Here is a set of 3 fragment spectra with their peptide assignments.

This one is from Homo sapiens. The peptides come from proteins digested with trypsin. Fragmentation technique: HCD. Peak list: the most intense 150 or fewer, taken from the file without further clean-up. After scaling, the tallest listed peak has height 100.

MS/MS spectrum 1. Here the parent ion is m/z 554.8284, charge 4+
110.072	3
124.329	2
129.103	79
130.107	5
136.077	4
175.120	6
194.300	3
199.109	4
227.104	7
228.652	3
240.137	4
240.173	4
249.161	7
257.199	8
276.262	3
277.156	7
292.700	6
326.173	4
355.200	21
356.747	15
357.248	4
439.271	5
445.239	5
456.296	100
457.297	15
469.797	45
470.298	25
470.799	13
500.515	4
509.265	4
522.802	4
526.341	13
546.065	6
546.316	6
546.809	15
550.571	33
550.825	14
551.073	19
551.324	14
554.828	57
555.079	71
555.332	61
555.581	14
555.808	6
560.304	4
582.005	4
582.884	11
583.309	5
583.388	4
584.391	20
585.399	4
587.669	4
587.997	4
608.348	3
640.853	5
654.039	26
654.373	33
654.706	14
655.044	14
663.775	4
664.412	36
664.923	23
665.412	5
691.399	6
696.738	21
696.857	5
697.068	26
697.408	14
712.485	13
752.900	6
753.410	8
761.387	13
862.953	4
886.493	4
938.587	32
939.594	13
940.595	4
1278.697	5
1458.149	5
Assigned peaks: 129.103 (b2²⁺) | 136.077 (immonium Y) | 175.120 (y1) | 199.109 (PE-CO internal) | 227.104 (PE internal) | 228.652 (y4²⁺) | 240.173 (b2-NH3) | 249.161 (YL-CO internal) | 257.199 (b2) | 277.156 (YL internal) | 292.700 (y5²⁺) | 355.200 (PEK internal) | 356.747 (y6²⁺) | 357.248 (y6²⁺ isotope) | 439.271 (y4-NH3) | 445.239 (b8²⁺) | 456.296 (y4) | 457.297 (y4 isotope) | 469.797 (y8²⁺) | 470.298 (y8²⁺ isotope) | 470.799 (y8²⁺ 2nd isotope) | 522.802 (y18⁴⁺) | 526.341 (y9²⁺) | 550.571 (precursor-NH3⁴⁺) | 550.825 (precursor-NH3⁴⁺ isotope) | 551.073 (precursor-NH3⁴⁺ 2nd isotope) | 551.324 (precursor-NH3⁴⁺ 3rd isotope) | 554.828 (precursor⁴⁺) | 555.079 (precursor⁴⁺ isotope) | 555.332 (precursor⁴⁺ 2nd isotope) | 555.581 (precursor⁴⁺ 3rd isotope) | 560.304 (b5) | 582.884 (y10²⁺) | 583.309 (b10²⁺) | 583.388 (y10²⁺ isotope) | 584.391 (y5) | 585.399 (y5 isotope) | 587.669 (b15³⁺) | 654.039 (y17³⁺) | 654.373 (y17³⁺ isotope) | 654.706 (y17³⁺ 2nd isotope) | 655.044 (y17³⁺ 3rd isotope) | 664.412 (y11²⁺) | 696.738 (y18³⁺) | 697.068 (y18³⁺ isotope) | 697.408 (y18³⁺ 2nd isotope) | 712.485 (y6) | 752.900 (b13²⁺) | 761.387 (b7) | 938.587 (y8) | 939.594 (y8 isotope) | 940.595 (y8 2nd isotope) | 1278.697 (b11)
ID: KKTSDNSKYLLPEKKPLAR
Est. probability: 99%
Theoretical neutral mass: 2215.2689 Da

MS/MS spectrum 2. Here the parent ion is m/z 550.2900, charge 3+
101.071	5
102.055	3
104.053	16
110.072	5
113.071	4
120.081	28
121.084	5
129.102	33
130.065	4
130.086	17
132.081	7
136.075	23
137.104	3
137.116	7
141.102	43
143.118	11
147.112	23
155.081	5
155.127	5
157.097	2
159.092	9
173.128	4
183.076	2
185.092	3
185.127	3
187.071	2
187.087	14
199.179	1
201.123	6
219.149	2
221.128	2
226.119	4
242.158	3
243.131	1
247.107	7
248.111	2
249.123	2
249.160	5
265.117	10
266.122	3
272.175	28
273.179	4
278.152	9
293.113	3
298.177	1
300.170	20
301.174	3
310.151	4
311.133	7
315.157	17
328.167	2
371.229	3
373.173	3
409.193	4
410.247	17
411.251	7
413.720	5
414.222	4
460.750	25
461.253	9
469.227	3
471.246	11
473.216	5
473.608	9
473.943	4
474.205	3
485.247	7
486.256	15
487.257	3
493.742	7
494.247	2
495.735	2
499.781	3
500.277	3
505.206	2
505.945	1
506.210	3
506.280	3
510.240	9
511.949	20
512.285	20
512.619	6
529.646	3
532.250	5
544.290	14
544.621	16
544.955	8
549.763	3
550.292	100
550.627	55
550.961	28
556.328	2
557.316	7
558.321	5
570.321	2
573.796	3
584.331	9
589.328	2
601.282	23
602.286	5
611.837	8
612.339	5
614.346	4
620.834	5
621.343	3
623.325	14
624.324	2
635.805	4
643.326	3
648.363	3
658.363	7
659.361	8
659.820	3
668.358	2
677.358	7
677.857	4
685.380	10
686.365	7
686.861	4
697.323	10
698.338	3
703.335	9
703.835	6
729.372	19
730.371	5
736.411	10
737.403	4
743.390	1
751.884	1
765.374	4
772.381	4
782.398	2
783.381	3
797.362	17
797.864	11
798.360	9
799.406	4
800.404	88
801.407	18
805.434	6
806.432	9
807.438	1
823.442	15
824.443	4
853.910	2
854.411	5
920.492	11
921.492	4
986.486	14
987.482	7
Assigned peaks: 102.055 (immonium E) | 104.053 (immonium M) | 129.102 (y1-H2O) | 130.086 (y1-NH3) | 147.112 (y1) | 247.107 (y4-NH3²⁺) | 278.152 (y2) | 298.177 (PSL internal) | 371.229 (KIE internal) | 409.193 (y3) | 413.720 (b7²⁺) | 414.222 (b7²⁺ isotope) | 460.750 (y8²⁺) | 461.253 (y8²⁺ isotope) | 473.608 (y12³⁺) | 473.943 (y12³⁺ isotope) | 486.256 (DKIE internal) | 487.257 (DKIE internal isotope) | 510.240 (y4) | 511.949 (y13³⁺) | 512.285 (y13³⁺ isotope) | 512.619 (y13³⁺ 2nd isotope) | 544.290 (precursor-H2O³⁺) | 544.621 (precursor-NH3³⁺) | 544.955 (precursor-NH3³⁺ isotope) | 550.292 (precursor³⁺) | 550.627 (precursor³⁺ isotope) | 550.961 (precursor³⁺ 2nd isotope) | 570.321 (b10²⁺) | 601.282 (b5) | 602.286 (b5 isotope) | 611.837 (b11-H2O²⁺) | 612.339 (b11-H2O²⁺ isotope) | 620.834 (b11²⁺) | 623.325 (y5) | 624.324 (y5 isotope) | 677.358 (b12-H2O²⁺) | 677.857 (b12-H2O²⁺ isotope) | 686.365 (b12²⁺) | 686.861 (b12²⁺ isotope) | 729.372 (b6) | 730.371 (b6 isotope) | 736.411 (y6) | 751.884 (b13²⁺) | 805.434 (y7-H2O) | 823.442 (y7) | 824.443 (y7 isotope) | 920.492 (y8) | 921.492 (y8 isotope)
ID: DDKIEKPSLLTMMK
Est. probability: 99%
Theoretical neutral mass: 1647.8576 Da

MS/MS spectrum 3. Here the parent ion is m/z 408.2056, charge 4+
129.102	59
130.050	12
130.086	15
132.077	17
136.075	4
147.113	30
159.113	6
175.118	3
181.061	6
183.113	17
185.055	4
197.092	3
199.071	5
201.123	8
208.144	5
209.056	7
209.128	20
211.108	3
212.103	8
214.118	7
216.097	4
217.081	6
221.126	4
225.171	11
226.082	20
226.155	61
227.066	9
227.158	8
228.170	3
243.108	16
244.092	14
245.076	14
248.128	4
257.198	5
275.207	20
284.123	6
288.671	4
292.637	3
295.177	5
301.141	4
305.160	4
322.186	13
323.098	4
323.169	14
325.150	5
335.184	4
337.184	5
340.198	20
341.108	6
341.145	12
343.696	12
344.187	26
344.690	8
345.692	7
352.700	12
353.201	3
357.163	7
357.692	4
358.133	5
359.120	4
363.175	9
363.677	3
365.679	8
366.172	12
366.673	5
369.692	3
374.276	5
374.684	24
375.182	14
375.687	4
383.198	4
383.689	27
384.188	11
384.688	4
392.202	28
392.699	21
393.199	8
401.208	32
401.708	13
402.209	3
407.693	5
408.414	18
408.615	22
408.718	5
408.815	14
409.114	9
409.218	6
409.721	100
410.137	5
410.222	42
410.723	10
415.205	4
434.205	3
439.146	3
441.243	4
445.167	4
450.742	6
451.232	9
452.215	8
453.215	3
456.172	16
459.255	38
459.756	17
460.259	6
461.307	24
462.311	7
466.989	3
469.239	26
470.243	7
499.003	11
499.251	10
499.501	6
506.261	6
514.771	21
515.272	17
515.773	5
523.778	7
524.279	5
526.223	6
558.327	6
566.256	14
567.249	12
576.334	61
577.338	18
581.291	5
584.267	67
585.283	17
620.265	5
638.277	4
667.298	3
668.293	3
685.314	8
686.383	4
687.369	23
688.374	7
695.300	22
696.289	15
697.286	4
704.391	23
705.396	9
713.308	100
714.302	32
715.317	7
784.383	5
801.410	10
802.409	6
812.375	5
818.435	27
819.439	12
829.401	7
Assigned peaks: 129.102 (y1-H2O) | 130.086 (y1-NH3) | 147.113 (y1) | 208.144 (b2-H2O) | 209.128 (b2-NH3) | 212.103 (PN internal) | 214.118 (VN internal) | 216.097 (NE-CO internal) | 217.081 (ED-CO internal) | 226.082 (NE-H2O internal) | 226.155 (b2) | 227.066 (ED-H2O internal) | 227.158 (b2 isotope) | 228.170 (VK internal) | 243.108 (NQ internal) | 244.092 (NE internal) | 245.076 (ED internal) | 257.198 (y2-H2O) | 275.207 (y2) | 284.123 (b5-NH3²⁺) | 288.671 (y5²⁺) | 292.637 (b5²⁺) | 322.186 (b3-H2O) | 323.169 (b3-NH3) | 340.198 (b3) | 341.108 (NED-H2O internal) | 341.145 (PNE internal) | 343.696 (y6-H2O²⁺) | 344.187 (y6-NH3²⁺) | 344.690 (y6-NH3²⁺ isotope) | 352.700 (y6²⁺) | 353.201 (y6²⁺ isotope) | 358.133 (NQD internal) | 359.120 (NED internal) | 374.276 (y3) | 401.208 (y7-NH3²⁺) | 401.708 (y7-NH3²⁺ isotope) | 402.209 (y7-NH3²⁺ 2nd isotope) | 441.243 (a4) | 445.167 (NQDS internal) | 450.742 (y8-NH3²⁺) | 451.232 (b4-H2O) | 452.215 (b4-NH3) | 453.215 (b4-NH3 isotope) | 456.172 (PNED internal) | 459.255 (y8²⁺) | 459.756 (y8²⁺ isotope) | 460.259 (y8²⁺ 2nd isotope) | 461.307 (y4) | 462.311 (y4 isotope) | 469.239 (b4) | 470.243 (b4 isotope) | 514.771 (y9-H2O²⁺) | 515.272 (y9-H2O²⁺ isotope) | 515.773 (y9-H2O²⁺ 2nd isotope) | 523.778 (y9²⁺) | 524.279 (y9²⁺ isotope) | 558.327 (y5-H2O) | 566.256 (b5-H2O) | 576.334 (y5) | 577.338 (y5 isotope) | 581.291 (y10²⁺) | 584.267 (b5) | 620.265 (b11-NH3²⁺) | 685.314 (a6) | 686.383 (y6-H2O) | 687.369 (y6-NH3) | 688.374 (y6-NH3 isotope) | 695.300 (b6-H2O) | 704.391 (y6) | 705.396 (y6 isotope) | 713.308 (b6) | 784.383 (a7) | 801.410 (y7-NH3) | 802.409 (y7-NH3 isotope) | 812.375 (b7) | 818.435 (y7) | 819.439 (y7 isotope)
ID: KPNEDEVNQDSVKK
Est. probability: 99%
Theoretical neutral mass: 1628.8006 Da